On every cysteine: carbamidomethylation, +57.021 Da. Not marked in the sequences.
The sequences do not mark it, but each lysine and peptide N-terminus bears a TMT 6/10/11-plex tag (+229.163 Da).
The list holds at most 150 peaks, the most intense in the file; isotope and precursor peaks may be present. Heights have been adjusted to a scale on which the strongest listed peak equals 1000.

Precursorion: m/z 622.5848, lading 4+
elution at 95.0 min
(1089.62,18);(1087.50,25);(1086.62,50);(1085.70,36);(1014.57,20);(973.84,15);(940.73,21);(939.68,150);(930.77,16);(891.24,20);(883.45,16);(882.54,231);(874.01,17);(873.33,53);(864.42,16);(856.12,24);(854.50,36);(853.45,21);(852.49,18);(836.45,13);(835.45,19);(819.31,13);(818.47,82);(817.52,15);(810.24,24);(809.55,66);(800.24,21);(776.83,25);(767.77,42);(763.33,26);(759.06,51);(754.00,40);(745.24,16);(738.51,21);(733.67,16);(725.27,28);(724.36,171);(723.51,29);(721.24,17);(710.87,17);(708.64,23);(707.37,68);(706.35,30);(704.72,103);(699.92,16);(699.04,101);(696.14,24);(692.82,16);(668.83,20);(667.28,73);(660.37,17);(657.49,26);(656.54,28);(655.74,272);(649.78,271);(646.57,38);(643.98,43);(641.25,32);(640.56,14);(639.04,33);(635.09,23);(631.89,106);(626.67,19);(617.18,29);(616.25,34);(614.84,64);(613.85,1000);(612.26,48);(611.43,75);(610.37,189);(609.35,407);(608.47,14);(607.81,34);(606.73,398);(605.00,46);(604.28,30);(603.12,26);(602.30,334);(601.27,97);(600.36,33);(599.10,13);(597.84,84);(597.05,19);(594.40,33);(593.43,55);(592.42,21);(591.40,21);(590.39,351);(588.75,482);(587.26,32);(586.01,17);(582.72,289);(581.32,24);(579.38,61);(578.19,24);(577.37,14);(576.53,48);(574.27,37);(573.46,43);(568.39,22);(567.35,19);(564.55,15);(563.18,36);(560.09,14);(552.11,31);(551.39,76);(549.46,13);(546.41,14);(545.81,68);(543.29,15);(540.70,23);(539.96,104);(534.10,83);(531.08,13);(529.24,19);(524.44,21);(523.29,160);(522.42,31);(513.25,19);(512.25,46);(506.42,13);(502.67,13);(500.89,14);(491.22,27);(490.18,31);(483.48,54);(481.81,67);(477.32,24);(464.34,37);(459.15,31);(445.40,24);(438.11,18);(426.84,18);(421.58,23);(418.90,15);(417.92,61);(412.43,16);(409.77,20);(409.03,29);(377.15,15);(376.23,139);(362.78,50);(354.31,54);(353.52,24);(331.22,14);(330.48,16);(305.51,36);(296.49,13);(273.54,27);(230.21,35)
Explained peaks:
- 376.23: y1 +K
- 523.29: y2 +M[+15.9949]
- 724.36: y4 +NS
- 631.89: b6 2+
- 818.47: b11 2+
- 882.54: b12 2+ +Q
- 588.75: b12 3+
- 939.68: b13 2+ +N
- 655.74: b14 3+ +S
- 704.72: y15 3+ or b15 3+
- 524.44: y2 isotope
- 725.27: y4 isotope
Peptide candidates:
1. FKVEYHAGGSTQNSM[+15.9949]K (prob. 99%)
Mass error: -3.8 ppm; Explained intensity: 21%; Bond coverage: 6 of 15; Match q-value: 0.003; From protein: Adenosine kinase (Adk, Q64640); Residues: 72-87; Order taken from the database: F1-H6, A7-T11

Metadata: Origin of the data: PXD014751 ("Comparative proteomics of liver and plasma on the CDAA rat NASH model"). Species sampled: Rattus norvegicus. Rats were fed a choline-deficient L-amino acid-defined (CDAA) diet with cholesterol to induce NASH or a choline-supplemented (CSAA) control diet, and liver and plasma were profiled by TMT proteomics at 12 weeks to find fibrosis-predictive plasma biomarkers. Healthy and diseased animals were distributed equally across TMT plexes, and the results were integrated with liver RNA-Seq and histology. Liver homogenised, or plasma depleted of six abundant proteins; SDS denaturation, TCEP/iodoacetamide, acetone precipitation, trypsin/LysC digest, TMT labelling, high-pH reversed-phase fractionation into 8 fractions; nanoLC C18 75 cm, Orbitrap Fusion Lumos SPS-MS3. The sample: strain: Han Wistar (RjHan:WI); time: 12 weeks on diet; diet: CDAA and CSAA animals mixed in one TMT plex. Proteins were proteolysed with trypsin. The peptide ions were fragmented by CID; the mass spectrometer was Orbitrap Fusion Lumos. Fragment masses are of low resolution, good to about 0.5 m/z.